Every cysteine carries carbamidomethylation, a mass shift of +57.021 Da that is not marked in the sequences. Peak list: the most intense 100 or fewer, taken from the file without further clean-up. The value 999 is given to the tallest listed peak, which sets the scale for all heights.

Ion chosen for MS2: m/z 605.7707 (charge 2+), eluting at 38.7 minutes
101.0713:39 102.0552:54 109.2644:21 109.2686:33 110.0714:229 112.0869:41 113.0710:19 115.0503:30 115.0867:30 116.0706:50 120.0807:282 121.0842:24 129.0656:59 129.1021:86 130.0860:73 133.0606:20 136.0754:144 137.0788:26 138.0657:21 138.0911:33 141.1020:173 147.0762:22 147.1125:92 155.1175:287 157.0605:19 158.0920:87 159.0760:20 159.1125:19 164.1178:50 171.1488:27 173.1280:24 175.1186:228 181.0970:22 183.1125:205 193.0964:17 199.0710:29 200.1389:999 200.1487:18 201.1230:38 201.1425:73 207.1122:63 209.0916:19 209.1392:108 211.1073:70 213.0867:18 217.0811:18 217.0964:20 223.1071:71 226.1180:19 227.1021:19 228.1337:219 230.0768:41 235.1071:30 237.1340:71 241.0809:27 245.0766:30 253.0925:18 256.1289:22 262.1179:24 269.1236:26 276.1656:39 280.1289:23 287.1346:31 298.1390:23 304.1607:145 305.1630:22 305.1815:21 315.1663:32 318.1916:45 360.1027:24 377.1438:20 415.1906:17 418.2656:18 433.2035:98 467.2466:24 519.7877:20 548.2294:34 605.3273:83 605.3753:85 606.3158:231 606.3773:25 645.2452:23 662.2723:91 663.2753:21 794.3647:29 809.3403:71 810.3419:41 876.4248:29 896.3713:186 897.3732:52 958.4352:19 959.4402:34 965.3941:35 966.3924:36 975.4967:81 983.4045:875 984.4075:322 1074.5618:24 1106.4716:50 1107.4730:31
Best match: NISSFNDEER
Chance of being right: 99%
Also possible: nothing close
Modifications: none | Calculated mass: 1209.5262 Da | Mass error: +0.5 ppm | Explained intensity: 61% | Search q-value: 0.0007 | Neutral mass: 1209.527 Da
Interpreted peaks: 102.0552 -> imm. E, 112.0869 -> imm. R-17, 120.0807 -> imm. F, 121.0842 -> imm. F iso1, 158.0920 -> y1-17, 173.1280 -> int(IS-28), 175.1186 -> y1, 183.1125 -> int(IS-18), 200.1389 -> a2, 201.1230 -> int(IS), 201.1425 -> a2 iso1, 207.1122 -> int(SF-28), 211.1073 -> b2-17, 217.0811 -> int(DE-28), 217.0964 -> int(SF-18), 228.1337 -> b2, 230.0768 -> int(ND), 235.1071 -> int(SF), 245.0766 -> int(DE), 262.1179 -> int(FN), 287.1346 -> y2-17, 298.1390 -> b3-17, 304.1607 -> y2, 305.1630 -> y2 iso1, 315.1663 -> b3, 377.1438 -> int(FND), 415.1906 -> y3-18, 433.2035 -> y3, 548.2294 -> y4, 645.2452 -> y5-17, 662.2723 -> y5, 663.2753 -> y5 iso1, 809.3403 -> y6, 810.3419 -> y6 iso1, 896.3713 -> y7, 897.3732 -> y7 iso1, 965.3941 -> y8-18, 966.3924 -> y8-18 iso1, 983.4045 -> y8, 984.4075 -> y8 iso1
Probably mixed in: HVVVDEDLSAK [z=2] - 147.1125 -> y1, 237.1340 -> b2, 305.1815 -> y3, 418.2656 -> y4, 794.3647 -> b7, 876.4248 -> y8, 975.4967 -> y9, 1074.5618 -> y10

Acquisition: The sample originates from Brugia malayi. Sample conditions: material: microfilariae; time: microfilariae; treatment: PNGase F deglycosylation in 18O water; extract: total tryptic peptides (no enrichment). Digested with trypsin. Instrument = Q Exactive; fragmentation = HCD.